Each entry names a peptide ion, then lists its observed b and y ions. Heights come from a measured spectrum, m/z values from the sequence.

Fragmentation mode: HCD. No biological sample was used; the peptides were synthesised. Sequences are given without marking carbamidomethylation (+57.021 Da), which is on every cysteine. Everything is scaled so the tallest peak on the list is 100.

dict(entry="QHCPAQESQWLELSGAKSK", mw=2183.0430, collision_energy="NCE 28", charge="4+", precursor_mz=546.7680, peak_list={147.113: (8, "y1+"), 213.581: (3, "b3++"), 234.145: (18, "y2+"), 245.653: (2, "y5++"), 262.108: (38, "b4++"), 266.125: (19, "b2+"), 289.169: (12, "y6++"), 297.626: (46, "b5++"), 345.711: (12, "y7++"), 361.656: (35, "b6++"), 362.240: (11, "y3+"), 373.545: (3, "y10+++"), 410.232: (24, "y8++"), 416.231: (3, "y11+++"), 426.155: (98, "b3+"), 433.277: (6, "y4+"), 445.242: (2, "y12+++"), 466.774: (43, "y9++"), 469.693: (10, "b8++"), 490.298: (40, "y5+"), 523.208: (6, "b4+"), 533.722: (9, "b9++"), 559.814: (80, "y10++"), 577.330: (90, "y6+"), 594.245: (65, "b5+"), 623.843: (24, "y11++"), 626.762: (5, "b10++"), 667.359: (91, "y12++"), 690.414: (62, "y7+"), 722.304: (27, "b6+"), 731.880: (100, "y13++"), 795.910: (42, "y14++"), 819.457: (87, "y8+"), 831.428: (2, "y15++"), 851.346: (10, "b7+"), 932.541: (47, "y9+"), 1066.437: (7, "b9+"), 1118.620: (27, "y10+")})

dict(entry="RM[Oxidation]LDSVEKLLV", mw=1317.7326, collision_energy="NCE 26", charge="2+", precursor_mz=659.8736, peak_list={118.086: (1, "y1+"), 231.170: (5, "y2+"), 344.254: (3, "y3+"), 417.228: (2, "b3+"), 472.349: (4, "y4+"), 488.250: (9, "b8++"), 532.255: (7, "b4+"), 544.792: (100, "b9++"), 601.334: (81, "b10++"), 619.287: (3, "b5+"), 718.355: (20, "b6+"), 787.492: (2, "y7+"), 847.398: (42, "b7+"), 975.493: (20, "b8+"), 1088.577: (5, "b9+")})

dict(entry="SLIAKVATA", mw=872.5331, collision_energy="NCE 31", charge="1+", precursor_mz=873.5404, peak_list={201.123: (30, "b2+"), 314.207: (62, "b3+"), 385.245: (46, "b4+"), 489.303: (19, "y5+"), 513.340: (21, "b5+"), 560.340: (18, "y6+"), 612.408: (100, "b6+"), 683.445: (48, "b7+"), 784.493: (18, "b8+")})